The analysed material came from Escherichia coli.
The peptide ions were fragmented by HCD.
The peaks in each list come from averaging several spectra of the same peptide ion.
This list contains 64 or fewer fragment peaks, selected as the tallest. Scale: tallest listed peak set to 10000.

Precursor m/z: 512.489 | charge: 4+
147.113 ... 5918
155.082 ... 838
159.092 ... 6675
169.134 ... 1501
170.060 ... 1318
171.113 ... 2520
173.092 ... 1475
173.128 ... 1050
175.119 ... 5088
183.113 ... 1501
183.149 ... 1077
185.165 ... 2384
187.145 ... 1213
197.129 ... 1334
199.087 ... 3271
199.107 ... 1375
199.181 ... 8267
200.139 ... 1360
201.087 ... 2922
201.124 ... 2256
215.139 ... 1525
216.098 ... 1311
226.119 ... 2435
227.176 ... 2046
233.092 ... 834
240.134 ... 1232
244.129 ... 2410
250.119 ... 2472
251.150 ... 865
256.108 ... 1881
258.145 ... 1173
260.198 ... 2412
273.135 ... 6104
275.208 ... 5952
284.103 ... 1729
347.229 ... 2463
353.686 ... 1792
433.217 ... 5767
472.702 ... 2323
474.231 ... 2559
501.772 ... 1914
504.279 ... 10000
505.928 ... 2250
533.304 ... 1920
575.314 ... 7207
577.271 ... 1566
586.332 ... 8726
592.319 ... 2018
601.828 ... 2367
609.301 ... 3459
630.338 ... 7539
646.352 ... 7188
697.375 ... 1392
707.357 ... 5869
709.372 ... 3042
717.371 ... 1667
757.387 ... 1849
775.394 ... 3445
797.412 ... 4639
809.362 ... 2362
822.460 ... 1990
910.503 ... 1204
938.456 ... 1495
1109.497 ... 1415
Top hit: NWTPLHDNMYEAAGGDKK
P(correct): 90%
Modifications: none; Calculated monoisotopic mass: 2045.9265 Da; Backbone bonds with an ion: 7 of 17
Identified fragments: y1 = 147.11; y2 = 275.21; y5 = 504.28; y6 = 575.31; y7 = 646.35; y8 = 775.39; y9 = 938.46; y5-NH3++ = 244.13; y8-H2O = 757.39; b2-NH3 = 284.10; a2 = 273.14; internal PLHDN = 577.27; immonium W = 159.09